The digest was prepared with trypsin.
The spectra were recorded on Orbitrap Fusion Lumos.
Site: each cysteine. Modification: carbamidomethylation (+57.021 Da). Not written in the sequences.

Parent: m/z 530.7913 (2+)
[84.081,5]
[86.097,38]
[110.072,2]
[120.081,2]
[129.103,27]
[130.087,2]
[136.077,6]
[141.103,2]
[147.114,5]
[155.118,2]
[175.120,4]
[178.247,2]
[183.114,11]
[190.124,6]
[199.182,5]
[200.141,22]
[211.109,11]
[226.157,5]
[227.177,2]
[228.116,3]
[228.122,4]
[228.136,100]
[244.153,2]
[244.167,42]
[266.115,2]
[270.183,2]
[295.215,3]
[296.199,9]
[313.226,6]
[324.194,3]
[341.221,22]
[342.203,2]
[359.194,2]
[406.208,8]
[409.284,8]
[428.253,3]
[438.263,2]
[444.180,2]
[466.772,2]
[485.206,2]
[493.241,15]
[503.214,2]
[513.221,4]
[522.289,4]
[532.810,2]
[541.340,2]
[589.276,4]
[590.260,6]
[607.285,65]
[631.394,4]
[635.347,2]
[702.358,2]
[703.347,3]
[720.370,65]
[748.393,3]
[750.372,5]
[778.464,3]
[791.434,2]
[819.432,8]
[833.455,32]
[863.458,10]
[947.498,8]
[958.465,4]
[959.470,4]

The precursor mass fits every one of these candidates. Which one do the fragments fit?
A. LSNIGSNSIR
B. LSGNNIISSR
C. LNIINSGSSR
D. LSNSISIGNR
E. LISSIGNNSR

C; LNIINSGSSR.

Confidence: high, 99%
Marked peaks:
ion	m/z
imm. L/I	86.097
y1	175.120
int. II-CO	199.182
a2	200.141
b2-NH3	211.109
int. II	227.177
b2	228.136
a3	313.226
b3-NH3	324.194
b3	341.221
y4	406.208
int. IINS	428.253
y5	493.241
y6-H2O	589.276
y6-NH3	590.260
y6	607.285
y7-H2O	702.358
y7-NH3	703.347
y7	720.370
y8	833.455
y9	947.498